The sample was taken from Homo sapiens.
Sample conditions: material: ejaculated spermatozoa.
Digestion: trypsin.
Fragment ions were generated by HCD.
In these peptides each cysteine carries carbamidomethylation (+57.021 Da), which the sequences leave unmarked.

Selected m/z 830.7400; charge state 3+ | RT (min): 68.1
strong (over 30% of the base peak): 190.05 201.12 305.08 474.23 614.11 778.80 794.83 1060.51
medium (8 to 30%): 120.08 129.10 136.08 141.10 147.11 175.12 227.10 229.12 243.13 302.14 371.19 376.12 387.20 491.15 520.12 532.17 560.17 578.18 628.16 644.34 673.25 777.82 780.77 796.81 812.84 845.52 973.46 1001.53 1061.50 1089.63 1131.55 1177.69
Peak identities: y1 175.12 | y3 387.20 | y4 474.23 | y6 644.34 | y10 973.46 | y11 1060.51 | y12 1131.55 | b1 190.05 | b2 305.08 | b3 376.12 | b4 491.15 | b5 578.18 | b5-H2O 560.17 | b6-H2O 673.25 | internal-SL 201.12 | internal-LE 243.13
Peptide candidates:
- (+42.01)-M(+15.99)DADSLLLSLELASGSGQGLSPDR | 0.99
Chemical formula: C103H172N28O41S
Cleavages seen: 12 of 23
From protein: Radial spoke head protein 9 homolog (RSPH9, Q9H1X1)
Protein positions: 1-24
Taxon: Homo sapiens
Order not shown by the fragments: L6-L12, G15-Q18, G19-L20, P22-D23